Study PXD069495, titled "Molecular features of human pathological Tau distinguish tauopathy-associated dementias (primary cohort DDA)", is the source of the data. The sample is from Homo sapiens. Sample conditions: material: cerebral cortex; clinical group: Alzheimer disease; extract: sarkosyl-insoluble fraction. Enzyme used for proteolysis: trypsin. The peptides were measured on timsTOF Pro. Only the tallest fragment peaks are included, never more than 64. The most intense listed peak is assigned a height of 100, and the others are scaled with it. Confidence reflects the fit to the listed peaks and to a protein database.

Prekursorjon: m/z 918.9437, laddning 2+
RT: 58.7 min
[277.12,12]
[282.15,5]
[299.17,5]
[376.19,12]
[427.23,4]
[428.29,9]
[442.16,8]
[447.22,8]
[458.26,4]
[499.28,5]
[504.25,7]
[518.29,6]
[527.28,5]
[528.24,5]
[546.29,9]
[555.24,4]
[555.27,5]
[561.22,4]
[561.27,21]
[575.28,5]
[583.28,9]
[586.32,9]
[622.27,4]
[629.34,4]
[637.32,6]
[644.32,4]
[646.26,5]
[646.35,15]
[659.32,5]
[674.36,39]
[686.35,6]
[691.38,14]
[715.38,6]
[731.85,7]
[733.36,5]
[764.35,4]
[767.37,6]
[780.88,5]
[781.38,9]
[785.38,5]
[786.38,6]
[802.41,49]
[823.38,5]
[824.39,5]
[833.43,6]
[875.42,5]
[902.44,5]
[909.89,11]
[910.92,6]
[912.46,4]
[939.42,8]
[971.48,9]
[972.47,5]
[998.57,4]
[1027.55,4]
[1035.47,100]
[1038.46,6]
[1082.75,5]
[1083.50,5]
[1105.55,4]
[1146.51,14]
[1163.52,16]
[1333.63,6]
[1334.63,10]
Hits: {"FEVQGLQPN[Deamidated]GEEM[Oxidation]TLK": 0.95}
PTMs: deamidation on N9 and oxidation on M13 | Chemical formula: C79H125N19O29S | Error: +6.4 ppm | Intensity explained: 54% | Backbone bonds with an ion: 8 of 15 | Precursor neutral mass: 1835.873 Da
Fragment assignments:
637.32	y5
823.38	y7
1035.47	y9
1163.52	y10
1333.63	y12
780.88	y14^2+
277.12	b2
376.19	b3
504.25	b4
561.27	b5
674.36	b6
802.41	b7
1146.51	y10-NH3
785.38	b7-NH3
299.17	internal QGL
427.23	internal QGLQ
781.38	y14^2+ 13C
824.39	y7 13C
1334.63	y12 13C